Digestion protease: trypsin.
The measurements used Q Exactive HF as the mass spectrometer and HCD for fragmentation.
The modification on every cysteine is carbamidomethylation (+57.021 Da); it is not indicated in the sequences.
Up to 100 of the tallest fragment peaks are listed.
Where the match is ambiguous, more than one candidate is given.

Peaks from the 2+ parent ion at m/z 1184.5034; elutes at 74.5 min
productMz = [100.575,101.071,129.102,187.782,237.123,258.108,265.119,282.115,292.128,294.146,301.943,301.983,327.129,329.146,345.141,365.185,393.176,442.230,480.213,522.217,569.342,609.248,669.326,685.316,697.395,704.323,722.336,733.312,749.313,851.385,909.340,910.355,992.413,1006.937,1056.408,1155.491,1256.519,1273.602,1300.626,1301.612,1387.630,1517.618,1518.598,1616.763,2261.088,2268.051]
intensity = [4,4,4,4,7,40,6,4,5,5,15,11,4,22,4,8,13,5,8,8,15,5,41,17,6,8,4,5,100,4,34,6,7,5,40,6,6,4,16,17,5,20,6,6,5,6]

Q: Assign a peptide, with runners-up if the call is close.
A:
* TYQESLEGGM[+15.9949]TVFCPGDDAM[+15.9949]K 0.90

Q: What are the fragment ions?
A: 101.07 -> imm(Q), 129.10 -> y1-H2O, 237.12 -> a2, 258.11 -> QE internal, 265.12 -> b2, 292.13 -> YQ internal, 294.15 -> y2, 327.13 -> QES-H2O internal, 345.14 -> QES internal, 365.19 -> y3, 393.18 -> b3, 480.21 -> y4, 522.22 -> b4, 609.25 -> b5, 685.32 -> y7-CH4SO, 704.32 -> b6-H2O, 722.34 -> b6, 749.31 -> y7, 851.39 -> b7, 909.34 -> y8, 992.41 -> y9-CH4SO, 1056.41 -> y9, 1155.49 -> y10, 1256.52 -> y11, 1517.62 -> y14

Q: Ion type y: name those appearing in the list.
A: y2, y3, y4, y7, y8, y9, y10, y11 and y14.

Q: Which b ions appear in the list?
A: b2, b3, b4, b5, b6 and b7.